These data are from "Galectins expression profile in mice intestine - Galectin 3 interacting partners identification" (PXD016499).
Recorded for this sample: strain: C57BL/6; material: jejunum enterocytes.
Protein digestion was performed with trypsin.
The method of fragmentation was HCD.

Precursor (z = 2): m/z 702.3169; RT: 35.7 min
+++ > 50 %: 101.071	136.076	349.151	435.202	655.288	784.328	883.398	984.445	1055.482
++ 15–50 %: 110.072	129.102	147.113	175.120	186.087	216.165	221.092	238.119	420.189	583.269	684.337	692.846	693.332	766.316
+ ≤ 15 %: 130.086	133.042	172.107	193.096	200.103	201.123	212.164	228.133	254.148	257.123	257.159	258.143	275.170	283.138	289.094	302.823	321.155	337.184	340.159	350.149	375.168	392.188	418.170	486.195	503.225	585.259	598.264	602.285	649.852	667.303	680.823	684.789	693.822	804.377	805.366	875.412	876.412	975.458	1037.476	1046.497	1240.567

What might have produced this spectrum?
YGQATVEGYC[Carbamidomethyl]QK 99%

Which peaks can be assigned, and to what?
101.07 is immonium Q, 129.10 is y1-H2O, 130.09 is y1-NH3, 133.04 is immonium C(cam), 136.08 is immonium Y, 147.11 is y1, 172.11 is int(QA-CO), 186.09 is int(GQ), 193.10 is a2, 200.10 is int(QA), 201.12 is int(TV), 221.09 is b2, 257.12 is int(GQA), 257.16 is y2-H2O, 258.14 is y2-NH3, 275.17 is y2, 289.09 is int(C[Carbamidomethyl]Q), 321.16 is a3, 349.15 is b3, 420.19 is b4, 435.20 is y3, 503.23 is b5-H2O, 583.27 is y10-H2O²⁺, 598.26 is y4, 655.29 is y5, 766.32 is y6-H2O, 784.33 is y6, 883.40 is y7, 984.45 is y8, 1037.48 is y9-H2O, 1055.48 is y9, 1240.57 is y11